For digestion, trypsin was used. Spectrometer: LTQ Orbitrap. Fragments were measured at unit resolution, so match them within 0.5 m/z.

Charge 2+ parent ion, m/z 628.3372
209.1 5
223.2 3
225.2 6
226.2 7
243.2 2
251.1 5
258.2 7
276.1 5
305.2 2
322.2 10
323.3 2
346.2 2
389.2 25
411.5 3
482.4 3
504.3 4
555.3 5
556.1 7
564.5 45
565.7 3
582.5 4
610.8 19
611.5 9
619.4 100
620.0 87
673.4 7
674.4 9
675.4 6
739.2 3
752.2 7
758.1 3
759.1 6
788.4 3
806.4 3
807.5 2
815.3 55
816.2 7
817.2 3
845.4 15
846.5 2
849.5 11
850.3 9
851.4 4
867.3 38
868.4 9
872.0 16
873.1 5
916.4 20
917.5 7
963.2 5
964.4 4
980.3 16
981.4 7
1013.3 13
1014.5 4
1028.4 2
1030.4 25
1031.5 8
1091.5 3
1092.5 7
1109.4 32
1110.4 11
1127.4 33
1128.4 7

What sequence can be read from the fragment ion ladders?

Neutral mass 1254.660 Da (precursor m/z 628.3372, 2+).

y series, reading in from the C-terminus, initial value water plus a proton (19.018):
y2 276.1: +257.1 = a gap consistent with A + W, or C(+57.02) + P, or E + K/Q, or R + T
y3 389.2: +113.1 = L/I
y4 504.3: +115.1 = D
y6 674.4: +170.1 = a gap consistent with A + V, or G + L/I
y7 788.4: +114.0 = N
y8 845.4: +57.0 = G
y9 916.4: +71.0 = A
y10 1030.4: +114.0 = N
y11 1127.4: +97.0 = P
Taking the last y ion from MH+ leaves 128.3 = K/Q

Reading from the N-terminal end, the b series starts at a proton (1.007):
b2 226.2: +225.2 = a gap consistent with K/Q + P
b(n) 752.2: +526.0 = an open gap
b(n) 867.3: +115.1 = D
b(n) 980.3: +113.0 = L/I
b(n) 1109.4: +129.1 = E
Gap between the last b ion and the whole peptide (MH+, less water): 128.3 = K/Q

These singly charged ions give only part of the sequence: (K/Q)PNAGN<gap 170.1>DLE(K/Q). L = Leu or Ile.

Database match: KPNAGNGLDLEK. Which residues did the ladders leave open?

The gap of 170.1 is GL, calculated 170.106.
Peptide mass: 1254.657 Da (calculated).

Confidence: 99%
Identified fragments: b2-NH3 = 209.1; b2 = 226.2; y2-H2O = 258.2; y2 = 276.1; b3-H2O = 322.2; y3 = 389.2; y4 = 504.3; y11++ = 564.5; prec-H2O++ = 619.4; y6 = 674.4; b8 = 752.2; y7 = 788.4; y8 = 845.4; y8 iso1 = 846.5; b9-H2O = 849.5; b9 = 867.3; b9 iso1 = 868.4; y9 = 916.4; y9 iso1 = 917.5; b10 = 980.3; b10 iso1 = 981.4; y10-NH3 = 1013.3; y10-NH3 iso1 = 1014.5; y10 = 1030.4; y10 iso1 = 1031.5; b11-H2O = 1091.5; b11-NH3 = 1092.5; b11 = 1109.4; b11 iso1 = 1110.4; y11 = 1127.4; y11 iso1 = 1128.4